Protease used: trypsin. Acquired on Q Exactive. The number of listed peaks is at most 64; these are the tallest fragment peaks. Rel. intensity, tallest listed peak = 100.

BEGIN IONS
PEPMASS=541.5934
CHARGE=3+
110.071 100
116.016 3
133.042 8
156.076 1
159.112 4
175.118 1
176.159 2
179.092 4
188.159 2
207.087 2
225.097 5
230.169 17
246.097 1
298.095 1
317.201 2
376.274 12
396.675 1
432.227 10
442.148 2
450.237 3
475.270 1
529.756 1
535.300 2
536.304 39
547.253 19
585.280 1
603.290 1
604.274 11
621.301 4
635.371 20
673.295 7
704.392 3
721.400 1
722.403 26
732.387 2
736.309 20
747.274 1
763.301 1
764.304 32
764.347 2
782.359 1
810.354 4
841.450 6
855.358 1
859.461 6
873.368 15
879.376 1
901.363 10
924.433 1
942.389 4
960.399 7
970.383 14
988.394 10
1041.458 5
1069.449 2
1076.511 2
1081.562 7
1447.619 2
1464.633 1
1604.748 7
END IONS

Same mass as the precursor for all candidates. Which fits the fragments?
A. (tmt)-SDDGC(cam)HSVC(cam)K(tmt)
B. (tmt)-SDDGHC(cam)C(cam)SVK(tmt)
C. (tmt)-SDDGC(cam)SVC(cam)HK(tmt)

A, peptide (tmt)-SDDGC(cam)HSVC(cam)K(tmt). Number of matched b and y ions: 13 for A, 8 for B and 8 for C.

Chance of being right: 0.99
Annotation: 110.07 [H immonium], 536.30 [y2], 764.30 [b5], 722.40 [y4], 736.31 [a5], 635.37 [y3], 547.25 [b3], 230.17 [tag ion], 873.37 [a6], 970.38 [b7-H2O], 376.27 [y1], 604.27 [b4], 988.39 [b7], 901.36 [b6], 432.23 [b2], 133.04 [C(cam) immonium], 960.40 [a7], 859.46 [y5], 841.45 [y5-H2O], 225.10 [int. HS], 704.39 [y4-H2O], 1069.45 [b8-H2O], 207.09 [int. HS-H2O], 317.20 [b1], 1076.51 [y7], 442.15 [int. GC(cam)HS], 529.76 [y7-H2O^2+], 298.10 [int. C(cam)H]